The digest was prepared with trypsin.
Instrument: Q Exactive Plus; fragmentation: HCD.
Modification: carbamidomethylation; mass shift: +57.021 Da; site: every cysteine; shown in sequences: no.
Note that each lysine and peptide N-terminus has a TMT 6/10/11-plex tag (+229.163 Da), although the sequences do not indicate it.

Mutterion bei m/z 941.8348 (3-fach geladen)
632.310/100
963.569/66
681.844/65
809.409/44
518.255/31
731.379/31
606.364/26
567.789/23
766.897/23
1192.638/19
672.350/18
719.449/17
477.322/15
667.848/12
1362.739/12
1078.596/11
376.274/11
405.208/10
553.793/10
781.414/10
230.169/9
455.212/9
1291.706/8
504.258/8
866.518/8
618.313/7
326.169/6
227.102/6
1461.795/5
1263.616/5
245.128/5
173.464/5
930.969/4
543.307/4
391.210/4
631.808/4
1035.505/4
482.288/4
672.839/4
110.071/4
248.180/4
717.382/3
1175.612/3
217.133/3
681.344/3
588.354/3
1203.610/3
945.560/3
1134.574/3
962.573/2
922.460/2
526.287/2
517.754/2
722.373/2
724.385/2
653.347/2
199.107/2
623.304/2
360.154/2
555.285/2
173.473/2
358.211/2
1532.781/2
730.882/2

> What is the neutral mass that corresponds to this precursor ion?
Applying (m/z − 1.00728) × 3 yields 2822.483 Da.

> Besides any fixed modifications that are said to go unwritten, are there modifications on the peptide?
Nope.

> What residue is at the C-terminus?
K (lysine).

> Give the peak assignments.
376.274 [y1+ +K]; 477.322 [y2+ +T]; 606.364 [y3+ +E]; 719.449 [y4+ +I]; 866.518 [y5+ +F]; 963.569 [y6+ +P]; 482.288 [y6++]; 1078.596 [y7+ +D]; 1192.638 [y8+ +N]; 1291.706 [y9+ +V]; 1362.739 [y10+ +A]; 543.307 [b3+ +NAQ]; 672.350 [b4+ +E]; 809.409 [b5+ +H]; 405.208 [b5++]; 1035.505 [b7+ +PE]; 518.255 [b7++]; 1134.574 [b8+ +V]; 567.789 [b8++]; 1263.616 [b9+ +E]; 632.310 [b9++]; 681.844 [b10++ +V]; 731.379 [b11++ +V]; 1532.781 [b12+ +A]; 766.897 [b12++]; 930.969 [b15++ +VND]; 588.354 [y3-H2O+]; 945.560 [y6-H2O+]; 1175.612 [y8-NH3+]; 623.304 [b9-H2O++]; 672.839 [b10-H2O++]; 722.373 [b11-H2O++]; 922.460 [b15-NH3++]; 781.414 [a5+]; 199.107 [int PE-CO]; 217.133 [int PF-CO]; 227.102 [int PE]; 245.128 [int PF]; 326.169 [int PEV]; 358.211 [int PFI]; 360.154 [int DPF]; 455.212 [int PEVE]; 653.347 [int PEVEVV]; 110.071 [imm(H)]; 230.169 [cleaved tag]

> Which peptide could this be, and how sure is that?
NAQEHPEVEVVAVNDPFIETK
Conf.: 99%
Could also be: n/a

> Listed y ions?
y1, y2, y3, y4, y5, y6, y7, y8, y9 and y10.

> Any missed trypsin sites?
None.

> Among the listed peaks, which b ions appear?
b3, b4, b5, b7, b8, b9, b10, b11, b12 and b15.